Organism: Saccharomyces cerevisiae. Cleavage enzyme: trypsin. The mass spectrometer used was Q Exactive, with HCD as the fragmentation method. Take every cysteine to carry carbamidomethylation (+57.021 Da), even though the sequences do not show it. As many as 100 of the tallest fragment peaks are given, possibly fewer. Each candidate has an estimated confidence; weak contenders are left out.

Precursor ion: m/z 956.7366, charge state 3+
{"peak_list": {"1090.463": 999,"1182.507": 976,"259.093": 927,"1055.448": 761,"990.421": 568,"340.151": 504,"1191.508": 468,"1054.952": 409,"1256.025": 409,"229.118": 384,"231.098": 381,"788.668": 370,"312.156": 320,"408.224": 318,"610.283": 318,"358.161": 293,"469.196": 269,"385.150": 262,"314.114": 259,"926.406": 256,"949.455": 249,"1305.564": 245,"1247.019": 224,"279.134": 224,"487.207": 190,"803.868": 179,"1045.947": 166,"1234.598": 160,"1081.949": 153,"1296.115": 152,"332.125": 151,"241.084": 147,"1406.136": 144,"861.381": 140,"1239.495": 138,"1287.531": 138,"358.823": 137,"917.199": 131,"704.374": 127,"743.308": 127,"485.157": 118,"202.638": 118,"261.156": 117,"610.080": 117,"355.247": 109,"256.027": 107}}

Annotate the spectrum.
{"int(EV)": 229.118, "a2+": 231.098, "b2-H2O+": 241.084, "b2+": 259.093, "y2+": 261.156, "int(EW[Oxidation]-H2O)": 314.114, "int(EW[Oxidation])": 332.125, "b3-H2O+": 340.151, "b3+": 358.161, "y3+": 408.224, "b4-H2O+": 469.196, "b4+": 487.207, "y5+": 610.283, "y13++": 803.868, "y14++": 861.381, "y8+": 949.455, "y16++": 990.421, "y17-H2O++": 1045.947, "y17++": 1054.952, "y17++ M+1": 1055.448, "y18-NH3++": 1081.949, "y18++": 1090.463, "y19-H2O++": 1182.507, "y19++": 1191.508, "y10+": 1234.598, "y20-H2O++": 1247.019, "y20++": 1256.025, "y21++": 1305.564}

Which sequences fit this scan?
EEVEW[Oxidation]AEEEDEQDREPEISDFNK, probability 90%

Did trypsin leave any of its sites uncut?
Missed cleavages: 1; C-terminal to R14.

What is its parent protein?
RNA polymerase-associated protein RTF1 (RTF1, P53064), residues 224 to 246.

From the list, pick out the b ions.
b2, b3 and b4.